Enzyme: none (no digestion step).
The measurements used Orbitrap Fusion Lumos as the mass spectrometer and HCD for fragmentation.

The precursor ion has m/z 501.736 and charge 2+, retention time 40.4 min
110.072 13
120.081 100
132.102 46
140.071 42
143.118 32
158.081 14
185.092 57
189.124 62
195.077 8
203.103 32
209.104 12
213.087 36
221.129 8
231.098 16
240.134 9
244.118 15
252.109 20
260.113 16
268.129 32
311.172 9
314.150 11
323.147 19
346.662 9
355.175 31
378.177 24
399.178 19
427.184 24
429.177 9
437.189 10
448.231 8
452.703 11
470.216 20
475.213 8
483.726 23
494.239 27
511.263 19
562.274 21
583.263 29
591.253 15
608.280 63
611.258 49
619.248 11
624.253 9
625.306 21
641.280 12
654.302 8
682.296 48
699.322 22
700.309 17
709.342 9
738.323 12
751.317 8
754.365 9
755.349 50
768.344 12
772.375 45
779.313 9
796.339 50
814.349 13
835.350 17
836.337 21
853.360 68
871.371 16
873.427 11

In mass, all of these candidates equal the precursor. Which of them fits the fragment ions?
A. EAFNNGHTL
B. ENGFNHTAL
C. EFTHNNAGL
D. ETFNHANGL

Candidate D.

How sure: 99%
Fragment matches:
120.081  imm(F)
853.360  b8-H2O
608.280  y6-NH3
189.124  y2
796.339  b7-H2O
755.349  y7-NH3
611.258  b5-H2O
682.296  b6-H2O
132.102  y1
772.375  y7
213.087  b2-H2O
203.103  a2
494.239  y5-NH3
427.184  b8-H2O++
378.177  y7-NH3++
625.306  y6
252.109  int NH
470.216  int FNHA
399.178  int FNH
323.147  int NHA
511.263  y5
700.309  b6
231.098  b2
871.371  b8
110.072  imm(H)
814.349  b7
209.104  int HA
873.427  y8
437.189  int NHAN